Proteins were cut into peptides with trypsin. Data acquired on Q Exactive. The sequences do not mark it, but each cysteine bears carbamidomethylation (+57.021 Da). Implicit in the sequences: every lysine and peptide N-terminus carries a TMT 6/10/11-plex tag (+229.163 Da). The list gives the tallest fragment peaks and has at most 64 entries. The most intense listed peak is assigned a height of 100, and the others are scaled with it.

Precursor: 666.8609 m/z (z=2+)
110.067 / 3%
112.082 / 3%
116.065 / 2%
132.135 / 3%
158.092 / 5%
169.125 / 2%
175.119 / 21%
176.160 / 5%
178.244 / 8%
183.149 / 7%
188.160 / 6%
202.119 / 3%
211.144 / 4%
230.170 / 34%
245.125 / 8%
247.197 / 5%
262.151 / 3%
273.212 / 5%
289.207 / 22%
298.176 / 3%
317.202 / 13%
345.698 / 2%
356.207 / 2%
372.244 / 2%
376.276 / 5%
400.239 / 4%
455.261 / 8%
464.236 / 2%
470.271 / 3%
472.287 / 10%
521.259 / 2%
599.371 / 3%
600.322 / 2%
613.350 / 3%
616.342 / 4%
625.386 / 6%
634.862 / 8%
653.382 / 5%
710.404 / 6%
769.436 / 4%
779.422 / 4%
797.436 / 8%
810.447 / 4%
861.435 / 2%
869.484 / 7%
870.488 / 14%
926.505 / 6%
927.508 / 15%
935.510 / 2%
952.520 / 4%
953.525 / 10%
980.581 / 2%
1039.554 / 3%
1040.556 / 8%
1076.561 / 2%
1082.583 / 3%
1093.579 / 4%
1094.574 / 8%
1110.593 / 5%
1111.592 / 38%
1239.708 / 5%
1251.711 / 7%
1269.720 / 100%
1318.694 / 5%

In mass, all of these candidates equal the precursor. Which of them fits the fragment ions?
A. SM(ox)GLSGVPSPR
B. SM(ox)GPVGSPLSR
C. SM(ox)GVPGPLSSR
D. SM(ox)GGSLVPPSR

B; SM(ox)GPVGSPLSR. Matched b and y fragment ions: 5 for A, 9 for B, 7 for C and 6 for D.

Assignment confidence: 99%
Fragment ions:
y1: 175.119
y2: 262.151
y4: 472.287
y6: 616.342
y9: 869.484
b1: 317.202
b2: 464.236
b3: 521.259
b7: 861.435
y1-NH3: 158.092
y2-NH3: 245.125
y4-NH3: 455.261
y10-CH4SO: 952.520
b2-CH4SO: 400.239
b5-CH4SO: 653.382
b6-CH4SO: 710.404
b7-CH4SO: 797.436
a1: 289.207
precursor-CH4SO++: 634.862
int SPL: 298.176
cleaved tag: 230.170